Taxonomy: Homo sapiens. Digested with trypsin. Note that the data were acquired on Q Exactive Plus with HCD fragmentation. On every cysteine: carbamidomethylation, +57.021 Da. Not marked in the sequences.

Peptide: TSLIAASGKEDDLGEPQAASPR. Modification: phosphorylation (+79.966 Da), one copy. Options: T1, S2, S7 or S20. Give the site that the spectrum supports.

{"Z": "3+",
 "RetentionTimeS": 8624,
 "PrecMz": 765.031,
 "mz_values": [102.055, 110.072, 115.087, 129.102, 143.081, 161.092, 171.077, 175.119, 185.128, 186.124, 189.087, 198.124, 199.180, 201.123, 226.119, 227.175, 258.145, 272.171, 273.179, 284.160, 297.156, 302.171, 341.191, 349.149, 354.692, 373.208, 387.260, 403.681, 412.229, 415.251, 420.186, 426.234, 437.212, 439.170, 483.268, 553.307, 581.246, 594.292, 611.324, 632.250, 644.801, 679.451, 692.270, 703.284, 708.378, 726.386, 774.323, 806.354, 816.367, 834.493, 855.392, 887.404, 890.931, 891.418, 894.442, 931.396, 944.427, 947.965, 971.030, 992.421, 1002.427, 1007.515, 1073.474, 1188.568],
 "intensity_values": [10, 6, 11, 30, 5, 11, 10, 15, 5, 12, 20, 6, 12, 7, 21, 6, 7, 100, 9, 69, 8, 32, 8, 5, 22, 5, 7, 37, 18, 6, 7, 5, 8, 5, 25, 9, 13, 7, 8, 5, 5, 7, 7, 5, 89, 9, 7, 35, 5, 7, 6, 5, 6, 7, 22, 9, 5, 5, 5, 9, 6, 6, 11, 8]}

The fragment evidence, y7^2 at 403.681, y5 at 581.246 and y7 at 806.354, agrees with S20 but not with S7. Fits S20, not S2: b3 at 302.171, y7^2 at 403.681 and y7 at 806.354. What is seen for b3 at 302.171, y7^2 at 403.681 and y7 at 806.354 fits S20 and does not fit T1. site: S20 | peptide: TSLIAASGKEDDLGEPQAAS(ph)PR.

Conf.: almost certain, 99%
Assigned peaks: {"102.055": "imm. E", "115.087": "internal AA-CO", "143.081": "internal AA", "161.092": "a2", "171.077": "b2-H2O", "175.119": "y1", "185.128": "internal IA", "186.124": "internal GK", "189.087": "b2", "198.124": "internal PQ-CO", "199.180": "internal LI-CO", "201.123": "internal SL", "226.119": "internal PQ", "227.175": "internal LI", "258.145": "internal KE", "272.171": "y2", "284.160": "b3-H2O", "297.156": "internal PQA", "302.171": "b3", "341.191": "y3-H3PO4", "354.692": "y7-H3PO4^2", "387.260": "a4", "403.681": "y7^2", "412.229": "y4-H3PO4", "415.251": "b4", "439.170": "y3", "483.268": "y5-H3PO4", "581.246": "y5", "611.324": "y6-H3PO4", "692.270": "y6-NH3", "708.378": "y7-H3PO4", "806.354": "y7", "890.931": "y18-H3PO4^2", "894.442": "y9-H3PO4", "931.396": "y18-NH3^2", "992.421": "y9", "1188.568": "b12"}